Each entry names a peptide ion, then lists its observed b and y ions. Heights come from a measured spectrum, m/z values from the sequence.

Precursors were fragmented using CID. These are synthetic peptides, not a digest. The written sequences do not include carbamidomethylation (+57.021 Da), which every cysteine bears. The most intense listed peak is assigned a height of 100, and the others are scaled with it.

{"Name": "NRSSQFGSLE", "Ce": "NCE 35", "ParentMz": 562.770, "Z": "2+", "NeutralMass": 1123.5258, "mzs": [261.14,271.15,348.18,358.18,360.67,389.19,405.20,432.70,445.22,489.24,505.75,552.27,573.27,680.33,720.34,767.36,777.36,854.39,864.40,977.48], "intensities": [58,21,12,8,4,8,100,25,17,88,29,75,79,8,71,12,38,29,92,67], "assignment": ["y2","b2","y3","b3","b6++","b7++","y4","b8++","b4","b9++","y9++","y5","b5","y6","b6","y7","b7","y8","b8","b9"]}

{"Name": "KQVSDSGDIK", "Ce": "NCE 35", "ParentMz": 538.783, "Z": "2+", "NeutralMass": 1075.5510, "mzs": [257.16,260.20,317.66,323.16,356.23,361.17,375.22,409.19,410.71,432.25,443.26,465.73,474.74,519.28,558.29,634.30,702.34,721.34,817.37,820.40,930.45,948.46], "intensities": [3,51,1,1,7,1,3,3,4,3,4,20,16,33,19,4,3,23,100,34,20,46], "assignment": ["b2","y2","y6++","b6++","b3","y7++","y3","b8++","y8++","y4","b4","b9++","y9++","y5","b5","y6","b7","y7","b8","y8","b9","y9"]}

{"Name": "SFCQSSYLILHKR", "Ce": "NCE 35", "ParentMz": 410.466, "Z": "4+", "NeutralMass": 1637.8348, "mzs": [235.11,314.87,333.72,343.88,372.89,390.27,395.14,468.92,471.80,515.31,517.94,523.20,558.83], "intensities": [13,10,10,6,10,39,6,16,100,32,6,6,10], "assignment": ["b2","y7+++","y5++","y8+++","y9+++","y6++","b3","y11+++","y7++","y8++","y12+++","b4","y9++"]}

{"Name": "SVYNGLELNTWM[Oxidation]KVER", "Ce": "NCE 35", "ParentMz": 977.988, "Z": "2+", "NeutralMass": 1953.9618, "mzs": [304.16,403.23,531.32,596.81,661.33,678.36,717.87,746.38,763.36,864.44,876.45,884.94,934.47,965.49,1079.53,1192.61,1321.66,1434.74,1491.76], "intensities": [1,4,4,4,3,5,4,100,1,8,8,3,4,8,17,19,15,3,4], "assignment": ["y2","y3","y4","y9++","y10++","y5","y11++","y12++","b7","y6","b8","y14++","y15++","y7","y8","y9","y10","y11","y12"]}

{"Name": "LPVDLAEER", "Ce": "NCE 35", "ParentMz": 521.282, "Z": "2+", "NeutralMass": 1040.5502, "mzs": [175.12,211.14,304.16,310.21,416.21,425.24,433.20,464.74,504.24,538.32,609.36,617.33,732.35,738.40,831.42,867.45,928.47], "intensities": [2,6,13,3,2,9,6,100,16,3,2,13,31,6,25,1,8], "assignment": ["y1","b2","y2","b3","y7++","b4","y3","y8++","y4","b5","b6","y5","y6","b7","y7","b8","y8"]}

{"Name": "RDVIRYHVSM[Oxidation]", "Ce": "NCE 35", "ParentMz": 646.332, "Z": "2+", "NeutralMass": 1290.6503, "mzs": [253.09,272.14,320.70,352.15,371.20,402.23,461.23,470.76,484.29,489.21,510.77,520.29,563.81,568.28,640.39,803.45,808.38,921.46,940.51,1020.53,1135.56], "intensities": [9,53,6,3,12,6,6,56,12,12,6,35,100,15,12,9,9,9,3,65,26], "assignment": ["y2","b2","b5++","y3","b3","b6++","y7++","b7++","b4","y4","y8++","b8++","b9++","y9++","b5","b6","y6","y7","b7","y8","y9"]}